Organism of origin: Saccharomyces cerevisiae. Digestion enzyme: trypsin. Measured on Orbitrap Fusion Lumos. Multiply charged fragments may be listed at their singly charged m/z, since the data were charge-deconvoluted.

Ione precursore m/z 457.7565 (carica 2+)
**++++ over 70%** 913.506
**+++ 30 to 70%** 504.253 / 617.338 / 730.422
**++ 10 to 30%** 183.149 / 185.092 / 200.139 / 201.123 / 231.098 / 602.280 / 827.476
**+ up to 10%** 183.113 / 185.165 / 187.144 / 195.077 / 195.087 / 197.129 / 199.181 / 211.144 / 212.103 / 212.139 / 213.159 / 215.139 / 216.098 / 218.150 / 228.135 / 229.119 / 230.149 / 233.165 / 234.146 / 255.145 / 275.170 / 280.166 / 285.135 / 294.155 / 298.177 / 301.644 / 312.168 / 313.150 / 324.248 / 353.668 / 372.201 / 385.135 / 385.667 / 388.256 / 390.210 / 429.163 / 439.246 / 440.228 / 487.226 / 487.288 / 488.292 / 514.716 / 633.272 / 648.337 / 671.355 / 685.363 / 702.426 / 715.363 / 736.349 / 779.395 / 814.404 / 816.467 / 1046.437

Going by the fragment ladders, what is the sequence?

The neutral mass is 913.498 Da for the 2+ precursor at m/z 457.7565.

y ions read from the C-terminal end; the starting point is water plus a proton (19.018):
y? 390.210: +371.192 = a gap, left open
y? 504.253: +114.043 = N
y? 617.338: +113.085 = L/I
y? 730.422: +113.084 = L/I
y? 827.476: +97.054 = P
Subtract the last y ion from the whole peptide (MH+): 87.03 = S

b series, read from the N-terminus, starting from a proton (1.007):
b2 185.092: +184.085 = a gap (could be P + S, in either order)
b3 298.177: +113.085 = L/I

The steps fix SPLLN[gap 371.192], where a mass stands for residues that they leave open. I and L are not distinguished.

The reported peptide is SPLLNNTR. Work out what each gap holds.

371.192: NTR, 371.192 by calculation
Peptide mass: 913.498 Da (calculated).

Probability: 0.99
Fragment ions: 185.092 b2, 280.166 b3-H2O, 298.177 b3, 372.201 y3-H2O, 390.210 y3, 487.226 y4-NH3, 504.253 y4, 617.338 y5, 730.422 y6, 827.476 y7